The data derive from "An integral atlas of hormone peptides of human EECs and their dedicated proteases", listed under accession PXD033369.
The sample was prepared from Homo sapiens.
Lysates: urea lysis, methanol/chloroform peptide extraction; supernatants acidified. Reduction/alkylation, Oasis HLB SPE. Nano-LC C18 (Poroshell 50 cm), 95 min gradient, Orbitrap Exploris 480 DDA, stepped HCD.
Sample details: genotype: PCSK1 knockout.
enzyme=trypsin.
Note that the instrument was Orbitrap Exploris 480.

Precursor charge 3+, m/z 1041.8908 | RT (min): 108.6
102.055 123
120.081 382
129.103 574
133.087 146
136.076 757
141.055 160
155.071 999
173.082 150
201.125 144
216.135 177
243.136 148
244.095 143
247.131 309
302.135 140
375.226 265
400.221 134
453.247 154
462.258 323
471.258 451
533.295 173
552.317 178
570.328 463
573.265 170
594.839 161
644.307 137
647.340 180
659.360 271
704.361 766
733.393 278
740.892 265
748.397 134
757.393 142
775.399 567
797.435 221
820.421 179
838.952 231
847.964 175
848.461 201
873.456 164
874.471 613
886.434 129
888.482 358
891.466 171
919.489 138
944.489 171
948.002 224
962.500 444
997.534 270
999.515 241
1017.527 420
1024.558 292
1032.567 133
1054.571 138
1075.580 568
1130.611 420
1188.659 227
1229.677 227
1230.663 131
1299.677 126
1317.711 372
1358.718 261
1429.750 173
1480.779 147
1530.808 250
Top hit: VGATAAVYSAAILEYLTAEVLELAGNASKDL (confident, 99%)
Modifications: none; Elemental formula: C140H227N33O47; Calculated monoisotopic mass: 3122.6387 Da; Mass error: +3.8 ppm; Explained intensity: 64%; Backbone bonds with an ion: 25 of 30; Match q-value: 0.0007; Precursor neutral mass: 3122.651 Da; Peptide ends: one end was not made by the enzyme; Order not shown by the fragments: V1-A5, D30-L31
Peak identities: immonium E 102.055 | a2 129.103 | immonium Y 136.076 | int. SK 216.135 | int. LE 243.136 | y2 247.131 | int. TAE 302.135 | y3 375.226 | b5 400.221 | b6-H2O 453.247 | y4 462.258 | b6 471.258 | y5 533.295 | b7-H2O 552.317 | b7 570.328 | y6 647.340 | y7 704.361 | b8 733.393 | y8-H2O 757.393 | y8 775.399 | b9 820.421 | b10-H2O 873.456 | y9 888.482 | b10 891.466 | b11-H2O 944.489 | b11 962.500 | y10-H2O 999.515 | y10 1017.527 | b12 1075.580 | y11 1130.611 | b13 1188.659 | y12 1229.677 | b14 1317.711 | y13 1358.718 | y14 1429.750 | b15 1480.779 | y15 1530.808